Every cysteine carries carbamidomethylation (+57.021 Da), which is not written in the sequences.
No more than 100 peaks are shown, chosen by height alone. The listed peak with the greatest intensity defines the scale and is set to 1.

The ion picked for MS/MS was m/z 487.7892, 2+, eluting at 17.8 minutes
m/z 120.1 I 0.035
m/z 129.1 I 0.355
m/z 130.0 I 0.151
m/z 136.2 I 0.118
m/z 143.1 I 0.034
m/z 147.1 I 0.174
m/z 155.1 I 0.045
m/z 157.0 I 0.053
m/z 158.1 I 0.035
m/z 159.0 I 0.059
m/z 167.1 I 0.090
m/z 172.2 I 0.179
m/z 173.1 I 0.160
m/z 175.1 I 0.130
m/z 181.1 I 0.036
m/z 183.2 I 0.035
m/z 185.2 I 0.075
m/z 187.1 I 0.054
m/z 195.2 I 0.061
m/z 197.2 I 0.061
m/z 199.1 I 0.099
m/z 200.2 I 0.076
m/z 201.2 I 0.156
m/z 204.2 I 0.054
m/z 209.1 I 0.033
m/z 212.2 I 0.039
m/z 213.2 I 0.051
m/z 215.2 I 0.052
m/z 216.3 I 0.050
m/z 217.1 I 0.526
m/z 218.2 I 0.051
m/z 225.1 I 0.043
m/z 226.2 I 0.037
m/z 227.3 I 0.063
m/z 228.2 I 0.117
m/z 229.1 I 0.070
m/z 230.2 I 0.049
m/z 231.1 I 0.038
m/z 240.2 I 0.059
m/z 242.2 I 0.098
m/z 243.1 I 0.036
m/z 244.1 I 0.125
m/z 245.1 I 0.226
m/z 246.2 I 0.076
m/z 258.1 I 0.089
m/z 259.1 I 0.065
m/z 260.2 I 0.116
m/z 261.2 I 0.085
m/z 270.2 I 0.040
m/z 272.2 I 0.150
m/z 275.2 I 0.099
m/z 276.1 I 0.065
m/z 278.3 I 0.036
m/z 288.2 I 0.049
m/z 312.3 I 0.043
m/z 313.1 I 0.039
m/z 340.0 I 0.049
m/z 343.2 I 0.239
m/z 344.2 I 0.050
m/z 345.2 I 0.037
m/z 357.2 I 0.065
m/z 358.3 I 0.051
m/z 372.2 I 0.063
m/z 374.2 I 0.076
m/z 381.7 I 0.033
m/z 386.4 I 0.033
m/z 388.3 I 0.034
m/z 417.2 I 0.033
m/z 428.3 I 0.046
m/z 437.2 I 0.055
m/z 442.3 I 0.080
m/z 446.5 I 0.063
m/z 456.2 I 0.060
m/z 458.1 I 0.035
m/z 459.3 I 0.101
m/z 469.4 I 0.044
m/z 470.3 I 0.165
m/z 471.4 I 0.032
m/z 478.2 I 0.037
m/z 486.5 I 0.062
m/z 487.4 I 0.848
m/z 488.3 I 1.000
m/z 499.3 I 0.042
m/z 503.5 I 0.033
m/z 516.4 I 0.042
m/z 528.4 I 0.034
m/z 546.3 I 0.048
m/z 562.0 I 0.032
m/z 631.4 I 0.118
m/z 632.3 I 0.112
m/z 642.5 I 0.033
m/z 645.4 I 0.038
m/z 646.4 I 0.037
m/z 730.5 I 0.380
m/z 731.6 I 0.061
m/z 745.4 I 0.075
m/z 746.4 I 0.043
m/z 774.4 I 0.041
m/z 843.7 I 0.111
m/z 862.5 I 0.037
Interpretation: MIVDQLKK (confidence 99%)
Mods: none | Formula: C43H79N11O12S | Monoisotopic mass: 973.5630 Da | Mass error: +0.8 ppm | Share of listed intensity explained: 24% | Bond coverage: 7 of 7 | Protein: Alanine--tRNA ligase (alaS, P57483) | Position in protein: 788-795 | Neutral mass: 973.564 Da | Order not fixed by the main ion series: none
Assignments: 129.1 is y1-H2O | 147.1 is y1 | 217.1 is a2 | 245.1 is b2 | 275.2 is y2 | 344.2 is b3 | 388.3 is y3 | 459.3 is b4 | 499.3 is y4-NH3 | 516.4 is y4 | 631.4 is y5 | 730.5 is y6 | 731.6 is y6 M+1 | 843.7 is y7

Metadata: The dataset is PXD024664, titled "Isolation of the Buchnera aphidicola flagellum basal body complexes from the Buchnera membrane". The sample originates from Buchnera aphidicola str. APS (Acyrthosiphon pisum). Sample details: strain: APS (symbiont of Acyrthosiphon pisum); material: Buchnera cells isolated from pea aphids; host: Acyrthosiphon pisum line LSR1, 4th instar. Enzyme used for proteolysis: trypsin. Mass spectrometer: Orbitrap Fusion. Expect fragment mass errors of up to 0.5 m/z.